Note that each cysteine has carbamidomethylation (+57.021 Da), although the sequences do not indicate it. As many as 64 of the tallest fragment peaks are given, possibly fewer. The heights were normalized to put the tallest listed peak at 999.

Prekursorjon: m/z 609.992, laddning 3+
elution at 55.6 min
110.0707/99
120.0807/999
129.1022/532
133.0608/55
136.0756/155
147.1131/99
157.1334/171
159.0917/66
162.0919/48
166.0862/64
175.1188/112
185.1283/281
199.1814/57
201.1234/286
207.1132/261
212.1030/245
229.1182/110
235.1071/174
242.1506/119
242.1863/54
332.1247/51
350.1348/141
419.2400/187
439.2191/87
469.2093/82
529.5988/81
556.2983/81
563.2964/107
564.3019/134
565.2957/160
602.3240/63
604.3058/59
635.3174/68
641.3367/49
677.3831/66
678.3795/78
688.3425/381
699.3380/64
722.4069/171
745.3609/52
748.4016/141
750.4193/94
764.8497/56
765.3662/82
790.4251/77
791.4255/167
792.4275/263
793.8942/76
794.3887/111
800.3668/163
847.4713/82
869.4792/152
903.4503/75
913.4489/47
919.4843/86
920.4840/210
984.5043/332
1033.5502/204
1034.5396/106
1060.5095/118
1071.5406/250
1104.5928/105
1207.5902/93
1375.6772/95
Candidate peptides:
  KIPNPAFFEDLHPFR, probability 0.99
Mods: none
Elemental formula: C88H126N22O21
Calculated monoisotopic mass: 1826.9468 Da
Share of listed intensity explained: 26%
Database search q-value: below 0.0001
Measured neutral mass: 1826.954 Da
Order not fixed by the main ion series: K1-I2, P5-A6, E9-L11, P13-F14
Annotated peaks:
175.1188  y1
419.2400  y3
556.2983  y4
913.4489  y7
1207.5902  y9
1375.6772  y11
688.3425  y11++
745.3609  y12++
793.8942  y13++
529.5988  y13+++
242.1863  b2
110.0707  imm. H
120.0807  imm. F
794.3887  y13++ isotope
Probably co-isolated: FSDFLGLYEK [z=2] - y1 147.1131, b2 235.1071, b3 350.1348, y3 439.2191, y6 722.4069, y7 869.4792, y8 984.5043, y9 1071.5406

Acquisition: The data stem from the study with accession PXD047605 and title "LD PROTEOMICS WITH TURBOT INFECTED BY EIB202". Organism of origin: Scophthalmus maximus. The sample: material: liver lipid droplets; time: 48 hours post-injection; treatment: PBS injection (control). Protease for the digest: trypsin. MS instrument: Q Exactive HF | fragmentation: HCD.